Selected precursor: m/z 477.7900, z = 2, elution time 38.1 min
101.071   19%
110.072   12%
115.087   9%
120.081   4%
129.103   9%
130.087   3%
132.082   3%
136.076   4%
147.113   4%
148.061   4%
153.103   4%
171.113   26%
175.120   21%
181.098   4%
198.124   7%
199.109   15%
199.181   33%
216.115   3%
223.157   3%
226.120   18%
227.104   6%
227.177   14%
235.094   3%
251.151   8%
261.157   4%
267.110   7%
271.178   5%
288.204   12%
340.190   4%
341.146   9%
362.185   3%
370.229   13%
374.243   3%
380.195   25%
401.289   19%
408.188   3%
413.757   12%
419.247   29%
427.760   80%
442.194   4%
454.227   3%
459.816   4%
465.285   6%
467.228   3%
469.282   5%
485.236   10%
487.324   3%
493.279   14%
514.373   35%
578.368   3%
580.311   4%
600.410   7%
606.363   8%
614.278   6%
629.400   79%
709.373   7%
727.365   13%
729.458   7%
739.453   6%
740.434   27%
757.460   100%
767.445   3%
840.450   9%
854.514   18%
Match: GAPELLLNK
Reliability: 90%
Runners-up: none in contention
Mods: none
Formula: C43H75N11O13
Calculated monoisotopic mass: 953.5546 Da
Precursor mass error: +11.4 ppm
Share of listed intensity explained: 11%
Bonds covered: 7 of 8
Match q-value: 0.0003
Organism: Saccharomyces cerevisiae
Residues whose order the peaks leave open: G1-A2
Assignments: 147.11 -> y1, 261.16 -> y2, 374.24 -> y3, 487.32 -> y4, 600.41 -> y5, 729.46 -> y6, 413.76 -> y7++, 226.12 -> b3, 129.10 -> y1-H2O, 130.09 -> y1-NH3, 101.07 -> a2, 198.12 -> a3
Likely interfering peptide: TPQDILLR/2 at m/z 478.28, with 175.12 -> y1, 199.11 -> b2, 288.20 -> y2, 401.29 -> y3, 442.19 -> b4, 514.37 -> y4, 629.40 -> y5, 757.46 -> y6, 854.51 -> y7

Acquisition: This one is from Saccharomyces cerevisiae. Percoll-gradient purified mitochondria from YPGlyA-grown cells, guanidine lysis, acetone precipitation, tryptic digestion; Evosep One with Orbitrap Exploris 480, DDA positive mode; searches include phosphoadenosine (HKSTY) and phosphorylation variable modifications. Sample details: material: mitochondria; genotype: fmp40 deletion; method: Orbitrap Exploris 480, DDA positive mode. The proteins were cleaved with trypsin. Precursors were fragmented using HCD.